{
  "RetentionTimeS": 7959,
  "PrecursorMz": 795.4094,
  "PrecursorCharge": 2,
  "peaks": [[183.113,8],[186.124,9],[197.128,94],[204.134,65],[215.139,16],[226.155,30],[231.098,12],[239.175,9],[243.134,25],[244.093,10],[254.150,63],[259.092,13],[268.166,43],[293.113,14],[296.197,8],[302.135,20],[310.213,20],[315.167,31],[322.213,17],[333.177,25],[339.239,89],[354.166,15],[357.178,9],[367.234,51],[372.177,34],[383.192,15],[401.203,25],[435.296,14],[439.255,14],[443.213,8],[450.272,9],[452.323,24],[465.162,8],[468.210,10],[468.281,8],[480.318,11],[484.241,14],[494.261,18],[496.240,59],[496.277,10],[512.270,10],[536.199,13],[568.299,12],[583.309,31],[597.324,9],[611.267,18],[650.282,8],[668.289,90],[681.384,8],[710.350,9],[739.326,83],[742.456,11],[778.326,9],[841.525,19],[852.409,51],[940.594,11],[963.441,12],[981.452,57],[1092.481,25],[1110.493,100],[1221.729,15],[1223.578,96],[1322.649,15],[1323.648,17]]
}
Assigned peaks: {"204.134": "y2 +GK", "333.177": "y3 +E", "496.240": "y4 +Y", "611.267": "y5 +D", "668.289": "y6 +G", "739.326": "y7 +A", "852.409": "y8 +L", "981.452": "y9 +E", "1110.493": "y10 +E", "1223.578": "y11 +I", "1322.649": "y12 +V", "710.350": "y13++ +P", "268.166": "b3 +LGP", "367.234": "b4 +V", "480.318": "b5 +I", "186.124": "y2-H2O", "315.167": "y3-H2O", "650.282": "y6-H2O", "963.441": "y9-H2O", "1092.481": "y10-H2O", "339.239": "a4", "452.323": "a5", "197.128": "int PV", "215.139": "int IE-CO", "231.098": "int EE-CO", "243.134": "int IE", "244.093": "int AGD", "254.150": "int GPV", "259.092": "int EE", "293.113": "int YE", "310.213": "int PVI", "354.166": "int IEE-H2O", "357.178": "int LAGD", "372.177": "int IEE", "439.255": "int PVIE", "443.213": "int EELA", "465.162": "int GDYE", "568.299": "int PVIEE", "681.384": "int PVIEEL", "1323.648": "y12 isotope"}
Peptide: LGPVIEELAGDYEGK
Chance of being right: 99%
Runners-up: nothing close
Modified residues: none; Monoisotopic mass: 1588.7985 Da; Precursor error: +3.6 ppm; Cleavages seen: 12 of 14; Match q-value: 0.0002; Protein match: Thioredoxin 2 (trx2, Q8KE49); Position in protein: 39-53; Protein's organism: Chlorobaculum tepidum; Neutral mass: 1588.804 Da

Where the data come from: Taxonomy: Chlorobaculum tepidum TLS. Recorded for this sample: material: whole cell lysate; time: 20 hours post incubation. Peptides were generated by digestion with trypsin. Peptides were fragmented with HCD.